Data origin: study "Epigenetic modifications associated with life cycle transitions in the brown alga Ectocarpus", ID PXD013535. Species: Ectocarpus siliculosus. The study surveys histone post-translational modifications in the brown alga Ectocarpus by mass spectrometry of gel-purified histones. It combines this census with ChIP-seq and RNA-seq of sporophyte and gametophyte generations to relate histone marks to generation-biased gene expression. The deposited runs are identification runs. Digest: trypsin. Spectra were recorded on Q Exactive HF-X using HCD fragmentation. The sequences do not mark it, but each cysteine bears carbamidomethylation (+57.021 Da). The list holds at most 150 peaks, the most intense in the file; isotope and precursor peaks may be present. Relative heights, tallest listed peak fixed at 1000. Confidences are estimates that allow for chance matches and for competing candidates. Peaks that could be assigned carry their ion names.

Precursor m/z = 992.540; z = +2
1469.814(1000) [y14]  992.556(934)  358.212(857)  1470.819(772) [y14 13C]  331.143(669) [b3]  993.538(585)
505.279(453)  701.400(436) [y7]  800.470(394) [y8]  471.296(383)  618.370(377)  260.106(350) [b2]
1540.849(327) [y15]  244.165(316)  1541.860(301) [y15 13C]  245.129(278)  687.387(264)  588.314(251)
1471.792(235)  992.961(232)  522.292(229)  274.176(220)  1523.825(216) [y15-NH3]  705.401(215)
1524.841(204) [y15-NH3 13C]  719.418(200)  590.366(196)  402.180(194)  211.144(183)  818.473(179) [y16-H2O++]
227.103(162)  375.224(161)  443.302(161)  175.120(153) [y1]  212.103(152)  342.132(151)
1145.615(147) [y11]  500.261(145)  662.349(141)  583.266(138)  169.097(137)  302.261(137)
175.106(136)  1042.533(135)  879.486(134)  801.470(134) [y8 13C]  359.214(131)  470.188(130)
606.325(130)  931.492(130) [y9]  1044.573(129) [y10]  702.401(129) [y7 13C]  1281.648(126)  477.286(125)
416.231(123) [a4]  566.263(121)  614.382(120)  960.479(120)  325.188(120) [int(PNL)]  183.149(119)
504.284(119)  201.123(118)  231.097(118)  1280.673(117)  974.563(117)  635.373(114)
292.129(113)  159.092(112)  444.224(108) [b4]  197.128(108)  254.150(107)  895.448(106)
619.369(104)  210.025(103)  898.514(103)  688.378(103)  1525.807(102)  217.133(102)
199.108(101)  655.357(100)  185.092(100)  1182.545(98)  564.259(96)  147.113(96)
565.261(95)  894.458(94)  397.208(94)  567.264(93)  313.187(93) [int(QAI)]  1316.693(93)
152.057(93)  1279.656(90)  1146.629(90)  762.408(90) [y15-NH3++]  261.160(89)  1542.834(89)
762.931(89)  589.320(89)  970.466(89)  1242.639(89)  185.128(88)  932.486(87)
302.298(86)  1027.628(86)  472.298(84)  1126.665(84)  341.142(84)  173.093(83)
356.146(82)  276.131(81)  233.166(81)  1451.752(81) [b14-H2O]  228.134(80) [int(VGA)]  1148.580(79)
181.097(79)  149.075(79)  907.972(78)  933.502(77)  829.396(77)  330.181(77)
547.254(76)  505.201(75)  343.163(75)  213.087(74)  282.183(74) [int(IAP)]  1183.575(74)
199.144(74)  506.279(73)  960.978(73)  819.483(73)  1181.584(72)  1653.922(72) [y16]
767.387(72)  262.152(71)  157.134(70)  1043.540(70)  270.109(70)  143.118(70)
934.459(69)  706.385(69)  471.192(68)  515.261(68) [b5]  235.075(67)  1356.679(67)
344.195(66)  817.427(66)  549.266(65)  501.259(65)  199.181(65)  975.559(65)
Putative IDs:
1. MQAIAPNLTIMVGELVGAR - 99%
Molecular formula: C86H150N24O25S2; Monoisotopic mass: 1983.0645 Da; Measured neutral mass: 1983.065 Da; Stretches of unproven order: M1-Q2, P6-L8, G13-A18